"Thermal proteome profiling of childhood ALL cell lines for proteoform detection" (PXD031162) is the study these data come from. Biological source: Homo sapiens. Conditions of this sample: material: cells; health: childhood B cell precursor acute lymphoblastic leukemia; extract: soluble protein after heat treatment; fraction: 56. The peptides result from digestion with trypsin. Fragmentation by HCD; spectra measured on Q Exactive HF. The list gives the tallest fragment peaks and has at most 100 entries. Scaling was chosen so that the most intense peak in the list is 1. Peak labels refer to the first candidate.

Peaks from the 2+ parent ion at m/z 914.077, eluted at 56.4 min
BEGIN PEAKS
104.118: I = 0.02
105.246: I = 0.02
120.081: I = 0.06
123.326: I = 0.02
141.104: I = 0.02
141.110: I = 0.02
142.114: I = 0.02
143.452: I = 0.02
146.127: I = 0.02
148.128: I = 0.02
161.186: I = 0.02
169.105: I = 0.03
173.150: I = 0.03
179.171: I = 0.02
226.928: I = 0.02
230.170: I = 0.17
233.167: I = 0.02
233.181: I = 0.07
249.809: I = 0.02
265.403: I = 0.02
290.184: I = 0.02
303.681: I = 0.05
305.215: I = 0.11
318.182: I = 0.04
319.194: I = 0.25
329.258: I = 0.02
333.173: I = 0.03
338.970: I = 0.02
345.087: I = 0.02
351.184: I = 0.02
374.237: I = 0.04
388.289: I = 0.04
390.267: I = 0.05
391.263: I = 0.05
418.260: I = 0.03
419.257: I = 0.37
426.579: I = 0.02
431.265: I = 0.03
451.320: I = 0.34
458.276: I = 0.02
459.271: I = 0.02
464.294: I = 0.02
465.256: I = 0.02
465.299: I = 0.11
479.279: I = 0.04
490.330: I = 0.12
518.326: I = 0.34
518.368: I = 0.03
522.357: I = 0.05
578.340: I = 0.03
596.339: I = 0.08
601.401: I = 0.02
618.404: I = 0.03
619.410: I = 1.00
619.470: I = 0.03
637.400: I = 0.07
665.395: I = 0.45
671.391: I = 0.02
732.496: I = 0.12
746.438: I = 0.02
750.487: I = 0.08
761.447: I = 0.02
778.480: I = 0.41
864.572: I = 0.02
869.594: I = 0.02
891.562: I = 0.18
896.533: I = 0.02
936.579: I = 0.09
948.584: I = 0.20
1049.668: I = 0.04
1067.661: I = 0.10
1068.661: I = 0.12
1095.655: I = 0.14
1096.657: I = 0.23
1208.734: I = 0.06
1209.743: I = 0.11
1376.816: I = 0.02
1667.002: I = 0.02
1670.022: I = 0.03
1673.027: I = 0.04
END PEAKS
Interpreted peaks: 451.320 y1, 522.357 y2, 619.410 y3, 732.496 y4, 936.579 y6, 1049.668 y7, 419.257 b1, 518.326 b2, 665.395 b3, 778.480 b4, 891.562 b5, 948.584 b6, 1095.655 b7, 1208.734 b8, 1376.816 b10, 601.401 y3-H2O, 761.447 b4-NH3, 391.263 a1, 490.330 a2, 637.400 a3, 750.487 a4, 1067.661 a7, 318.182 internal LGF, 431.265 internal FLLG, 120.081 immonium F, 305.215 cleaved tag, 1068.661 a7 isotope
First choice: [+304.2071]-NVFLLGFIPAK[+304.2071]
Estimated confidence: 0.99
Monoisotopic mass: 1826.1315 Da; Intensity explained: 68%; Bonds covered: 10 of 10; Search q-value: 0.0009; Protein: Regulator of nonsense transcripts 1 (UPF1, Q92900); Residues: 190-200; Neutral mass: 1826.139 Da; Residues the ladder does not order: none